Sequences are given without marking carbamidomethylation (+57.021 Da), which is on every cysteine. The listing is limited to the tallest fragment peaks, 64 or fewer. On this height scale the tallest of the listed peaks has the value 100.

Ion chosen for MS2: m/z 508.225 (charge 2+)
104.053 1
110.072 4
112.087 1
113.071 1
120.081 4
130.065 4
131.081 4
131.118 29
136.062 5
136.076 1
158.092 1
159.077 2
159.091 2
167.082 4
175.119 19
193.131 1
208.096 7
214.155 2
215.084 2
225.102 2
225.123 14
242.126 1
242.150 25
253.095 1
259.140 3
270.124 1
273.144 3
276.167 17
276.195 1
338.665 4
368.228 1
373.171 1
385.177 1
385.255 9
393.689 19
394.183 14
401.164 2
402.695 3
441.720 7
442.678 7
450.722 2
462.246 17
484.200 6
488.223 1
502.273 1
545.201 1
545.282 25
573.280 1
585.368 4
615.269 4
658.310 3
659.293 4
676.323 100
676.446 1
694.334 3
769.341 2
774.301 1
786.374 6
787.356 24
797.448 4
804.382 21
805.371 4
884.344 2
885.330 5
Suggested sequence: IQMT[Phospho]WTR
Est. probability: 0.99
Theoretical neutral mass: 1014.4358 Da | Explained intensity: 58% | Bonds covered: 4 of 6 | Order not fixed by the main ion series: I1-Q2, M3-T4
Fragment matches: 676.323 is y5-H3PO4; 545.282 is y4-H3PO4; 242.150 is b2; 804.382 is y6-H3PO4; 175.119 is y1; 276.167 is y2; 462.246 is y3; 225.123 is b2-NH3; 442.678 is y6-H2O^2; 885.330 is y6-NH3; 338.665 is y5-H3PO4^2; 273.144 is y4-H3PO4^2; 402.695 is y6-H3PO4^2; 259.140 is y2-NH3; 159.091 is immonium W; 884.344 is y6-H2O; 214.155 is a2; 112.087 is immonium R-NH3; 158.092 is y1-NH3; 104.053 is immonium M; 774.301 is y5

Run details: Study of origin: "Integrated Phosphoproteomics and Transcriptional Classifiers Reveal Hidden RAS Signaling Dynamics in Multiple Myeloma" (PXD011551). Species sampled: Homo sapiens. Enzymatic digestion was performed using trypsin. Fragmentation was carried out by HCD, with Q Exactive Plus as the instrument.